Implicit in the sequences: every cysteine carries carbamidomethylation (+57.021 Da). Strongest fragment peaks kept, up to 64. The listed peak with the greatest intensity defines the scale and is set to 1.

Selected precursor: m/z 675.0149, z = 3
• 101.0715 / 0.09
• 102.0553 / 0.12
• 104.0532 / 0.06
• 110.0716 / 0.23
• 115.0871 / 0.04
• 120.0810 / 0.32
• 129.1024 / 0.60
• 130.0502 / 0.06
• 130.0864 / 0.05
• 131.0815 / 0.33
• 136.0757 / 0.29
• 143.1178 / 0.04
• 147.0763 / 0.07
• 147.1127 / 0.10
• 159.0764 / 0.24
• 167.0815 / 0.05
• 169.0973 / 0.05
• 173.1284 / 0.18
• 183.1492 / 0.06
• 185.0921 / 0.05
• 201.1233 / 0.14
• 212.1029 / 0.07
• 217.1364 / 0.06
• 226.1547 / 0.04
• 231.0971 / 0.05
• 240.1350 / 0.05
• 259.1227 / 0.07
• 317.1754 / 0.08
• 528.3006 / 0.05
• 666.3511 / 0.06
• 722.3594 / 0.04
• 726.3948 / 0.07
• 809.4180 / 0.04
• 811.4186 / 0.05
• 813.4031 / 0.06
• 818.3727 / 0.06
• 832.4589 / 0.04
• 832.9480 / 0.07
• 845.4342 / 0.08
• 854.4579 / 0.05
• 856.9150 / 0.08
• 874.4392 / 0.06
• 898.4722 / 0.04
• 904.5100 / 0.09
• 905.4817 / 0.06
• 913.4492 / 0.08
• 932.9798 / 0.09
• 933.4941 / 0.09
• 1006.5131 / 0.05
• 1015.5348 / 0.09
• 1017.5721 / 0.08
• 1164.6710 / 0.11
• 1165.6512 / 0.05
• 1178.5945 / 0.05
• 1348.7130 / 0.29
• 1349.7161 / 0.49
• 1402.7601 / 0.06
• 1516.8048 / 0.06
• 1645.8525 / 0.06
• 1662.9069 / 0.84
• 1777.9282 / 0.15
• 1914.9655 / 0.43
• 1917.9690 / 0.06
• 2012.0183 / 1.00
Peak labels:
ion	m/z
y1 +K	147.1127
y8	904.5100
y10 +FL	1164.6710
y15	1662.9069
y16 +D	1777.9282
y17²⁺ +S	932.9798
b2 +SA	159.0764
y1-H2O	129.1024
y1-NH3	130.0864
a2	131.0815
imm(Q)	101.0715
imm(F)	120.0810
Assignment: SASDPNSSIFLTDTAKQIK
Confidence: moderate, 80%
Next best: anything else [very low, 20%]

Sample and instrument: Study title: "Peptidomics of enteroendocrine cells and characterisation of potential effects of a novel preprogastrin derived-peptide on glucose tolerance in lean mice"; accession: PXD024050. The specimen is from Mus musculus. Cleaved with trypsin. MS used: Q Exactive.